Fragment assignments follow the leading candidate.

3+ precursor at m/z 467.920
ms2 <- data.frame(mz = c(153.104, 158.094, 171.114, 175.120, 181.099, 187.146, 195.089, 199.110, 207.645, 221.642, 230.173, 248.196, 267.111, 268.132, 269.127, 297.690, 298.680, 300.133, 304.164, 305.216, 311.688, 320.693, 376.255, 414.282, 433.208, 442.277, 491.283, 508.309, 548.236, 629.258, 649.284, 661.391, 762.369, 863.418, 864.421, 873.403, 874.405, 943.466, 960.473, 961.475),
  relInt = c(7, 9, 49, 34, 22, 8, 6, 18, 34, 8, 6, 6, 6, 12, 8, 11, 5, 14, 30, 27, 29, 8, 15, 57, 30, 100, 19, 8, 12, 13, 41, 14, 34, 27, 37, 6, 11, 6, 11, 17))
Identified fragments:
158.094	y_1-NH3
171.114	int. PT-CO
175.120	y_1
181.099	int. PT-H2O
199.110	int. PT
221.642	b_1(2+)
304.164	y_2
305.216	whole tag
311.688	b_3-H2O(2+)
320.693	b_3(2+)
414.282	a_1
433.208	y_3
442.277	b_1
548.236	y_4
649.284	y_5
762.369	y_6
863.418	y_7
960.473	y_8
Hits:
  (tmtpro)-HPTITDEER (99%)
Modified residues: a TMTpro tag on the N-terminus | Formula: C53[13C]7H97N15[15N]2O21 | Theoretical neutral mass: 1400.7220 Da | Bond coverage: 8 of 8 | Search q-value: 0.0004 | Taxon: Mus musculus | Residues the ladder does not order: none

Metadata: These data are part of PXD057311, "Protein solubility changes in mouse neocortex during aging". Organism: Mus musculus. Neocortex tissue fractions run on short gels, in-gel trypsin digestion, TMT 18-plex labelling, pooling, basic pH reverse phase fractionation, nano C18 LC-MS/MS (90 min gradient) in data-dependent HCD mode on an Orbitrap. Sample details: run type: fraction series; material: neocortex; fraction: basic pH fraction 30. enzyme=trypsin. Fragmentation by HCD; spectra measured on Orbitrap Exploris 480.